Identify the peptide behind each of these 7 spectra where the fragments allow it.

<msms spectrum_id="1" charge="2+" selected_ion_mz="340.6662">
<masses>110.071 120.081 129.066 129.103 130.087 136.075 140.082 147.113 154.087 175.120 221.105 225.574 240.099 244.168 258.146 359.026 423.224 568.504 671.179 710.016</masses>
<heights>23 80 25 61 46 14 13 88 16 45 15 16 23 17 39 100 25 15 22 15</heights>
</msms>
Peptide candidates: none found

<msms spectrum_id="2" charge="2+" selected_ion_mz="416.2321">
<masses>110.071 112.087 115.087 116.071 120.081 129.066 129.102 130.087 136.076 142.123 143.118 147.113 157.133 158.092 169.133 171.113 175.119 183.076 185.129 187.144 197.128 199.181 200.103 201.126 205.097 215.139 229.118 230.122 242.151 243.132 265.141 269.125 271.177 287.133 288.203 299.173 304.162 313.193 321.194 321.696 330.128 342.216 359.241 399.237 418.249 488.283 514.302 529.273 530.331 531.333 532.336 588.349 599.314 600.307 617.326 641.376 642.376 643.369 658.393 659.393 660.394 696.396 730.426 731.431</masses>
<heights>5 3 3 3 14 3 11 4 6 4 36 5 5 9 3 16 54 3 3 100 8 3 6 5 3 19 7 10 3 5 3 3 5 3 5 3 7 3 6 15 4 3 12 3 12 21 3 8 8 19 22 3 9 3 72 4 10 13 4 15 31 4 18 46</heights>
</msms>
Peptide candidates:
* TLEEAIR (probable, 85%)
* something unlisted (unlikely, 15%)
Modified residues: none
Matched intensity: 44%
Order not fixed by the main ion series: T1-L2
Fragment matches: 112.087 -> imm R-NH3 | 157.133 -> internal AI-CO | 158.092 -> y1-NH3+ | 175.119 -> y1+ | 185.129 -> internal AI | 187.144 -> a2+ | 197.128 -> b2-H2O+ | 215.139 -> b2+ | 243.132 -> internal LE | 271.177 -> y2-NH3+ | 288.203 -> y2+ | 330.128 -> internal EEA | 342.216 -> y3-NH3+ | 359.241 -> y3+ | 488.283 -> y4+ | 599.314 -> y5-H2O+ | 617.326 -> y5+

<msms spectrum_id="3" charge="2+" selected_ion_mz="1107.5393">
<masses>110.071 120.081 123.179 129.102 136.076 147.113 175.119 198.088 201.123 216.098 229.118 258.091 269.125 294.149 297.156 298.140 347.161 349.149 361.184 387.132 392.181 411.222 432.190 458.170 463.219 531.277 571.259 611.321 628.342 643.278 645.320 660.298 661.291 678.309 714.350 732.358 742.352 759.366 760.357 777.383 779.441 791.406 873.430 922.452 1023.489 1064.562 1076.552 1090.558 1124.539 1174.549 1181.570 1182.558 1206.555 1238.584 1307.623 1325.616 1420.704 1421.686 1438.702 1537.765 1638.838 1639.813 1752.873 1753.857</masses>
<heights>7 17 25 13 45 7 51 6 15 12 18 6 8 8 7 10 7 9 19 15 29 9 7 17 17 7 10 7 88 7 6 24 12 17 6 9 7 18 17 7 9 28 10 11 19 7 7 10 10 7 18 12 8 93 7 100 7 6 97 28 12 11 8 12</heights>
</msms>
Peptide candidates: no reliable match

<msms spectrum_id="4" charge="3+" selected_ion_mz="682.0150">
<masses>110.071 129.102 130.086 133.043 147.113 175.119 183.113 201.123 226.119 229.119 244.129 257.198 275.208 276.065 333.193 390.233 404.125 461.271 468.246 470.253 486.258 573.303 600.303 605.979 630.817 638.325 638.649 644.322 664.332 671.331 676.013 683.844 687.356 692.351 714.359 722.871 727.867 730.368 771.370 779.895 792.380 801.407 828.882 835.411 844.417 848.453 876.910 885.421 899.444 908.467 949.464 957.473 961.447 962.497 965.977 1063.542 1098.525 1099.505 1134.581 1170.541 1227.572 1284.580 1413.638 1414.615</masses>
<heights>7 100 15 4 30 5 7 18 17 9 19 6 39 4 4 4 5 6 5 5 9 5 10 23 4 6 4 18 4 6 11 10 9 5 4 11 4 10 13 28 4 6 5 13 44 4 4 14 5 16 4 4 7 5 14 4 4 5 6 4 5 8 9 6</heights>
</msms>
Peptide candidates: no reliable match

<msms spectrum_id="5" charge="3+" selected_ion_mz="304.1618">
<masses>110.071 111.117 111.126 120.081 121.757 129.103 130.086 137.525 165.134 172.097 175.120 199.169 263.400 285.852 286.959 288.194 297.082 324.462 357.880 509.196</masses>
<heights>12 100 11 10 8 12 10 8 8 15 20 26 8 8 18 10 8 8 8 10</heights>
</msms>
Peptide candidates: none found

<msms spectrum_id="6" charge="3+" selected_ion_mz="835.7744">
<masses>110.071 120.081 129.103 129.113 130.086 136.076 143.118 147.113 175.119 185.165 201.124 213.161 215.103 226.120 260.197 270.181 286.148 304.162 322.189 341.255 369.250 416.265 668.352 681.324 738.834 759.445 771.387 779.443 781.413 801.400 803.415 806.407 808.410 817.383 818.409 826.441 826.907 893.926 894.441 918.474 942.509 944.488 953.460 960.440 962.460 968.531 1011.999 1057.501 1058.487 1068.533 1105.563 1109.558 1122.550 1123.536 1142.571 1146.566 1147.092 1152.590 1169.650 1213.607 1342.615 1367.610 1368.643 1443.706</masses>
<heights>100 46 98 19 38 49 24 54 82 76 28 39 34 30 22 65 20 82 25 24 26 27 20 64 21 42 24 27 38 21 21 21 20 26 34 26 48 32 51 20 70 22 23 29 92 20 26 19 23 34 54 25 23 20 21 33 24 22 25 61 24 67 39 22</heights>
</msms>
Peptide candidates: unassigned

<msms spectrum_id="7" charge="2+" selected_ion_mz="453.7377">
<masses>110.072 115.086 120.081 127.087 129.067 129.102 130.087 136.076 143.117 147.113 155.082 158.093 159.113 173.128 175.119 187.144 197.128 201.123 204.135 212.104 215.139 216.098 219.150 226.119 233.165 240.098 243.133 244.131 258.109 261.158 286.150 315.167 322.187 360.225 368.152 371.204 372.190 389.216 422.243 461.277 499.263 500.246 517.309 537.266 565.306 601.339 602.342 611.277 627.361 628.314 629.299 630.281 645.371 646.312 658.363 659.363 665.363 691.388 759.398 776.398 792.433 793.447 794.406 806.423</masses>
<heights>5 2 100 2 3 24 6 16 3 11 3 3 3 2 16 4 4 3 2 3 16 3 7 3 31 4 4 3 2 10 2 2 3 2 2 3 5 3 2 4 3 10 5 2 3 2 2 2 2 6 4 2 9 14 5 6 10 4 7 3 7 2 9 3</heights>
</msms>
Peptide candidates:
* FLEQQNK (possible, 60%)
* something unlisted (possible, 40%)
Fragment matches: 120.081 -> imm F | 129.102 -> y1-H2O+ | 130.087 -> y1-NH3+ | 147.113 -> y1+ | 215.139 -> internal LE-CO | 233.165 -> a2+ | 240.098 -> internal EQ-H2O | 243.133 -> internal LE | 244.131 -> y2-NH3+ | 258.109 -> internal EQ | 261.158 -> b2+ | 371.204 -> y6-H2O++ | 372.190 -> b3-H2O+ | 389.216 -> y3+ | 499.263 -> y4-H2O+ | 500.246 -> b4-H2O+ | 628.314 -> b5-H2O+ | 629.299 -> b5-NH3+ | 646.312 -> b5+ | 759.398 -> y6+

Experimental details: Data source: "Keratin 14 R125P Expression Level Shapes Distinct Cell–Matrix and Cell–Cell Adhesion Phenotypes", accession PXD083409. Source organism: Homo sapiens. The study asks how the expression level of the dominant keratin 14 R125P mutation, which causes epidermolysis bullosa simplex, reshapes the adhesome and matrisome. Integrin adhesion complexes were isolated from isogenic human keratinocyte lines expressing defined ratios of wild-type and mutant K14 and quantified by label-free spectral-count proteomics. Sample conditions: material: integrin adhesion complexes from keratinocytes; time: 72 h culture; extract: DTBP-crosslinked integrin adhesion complex isolation, in-gel trypsin digestion. enzyme=trypsin. Mass spectrometer: Q Exactive HF.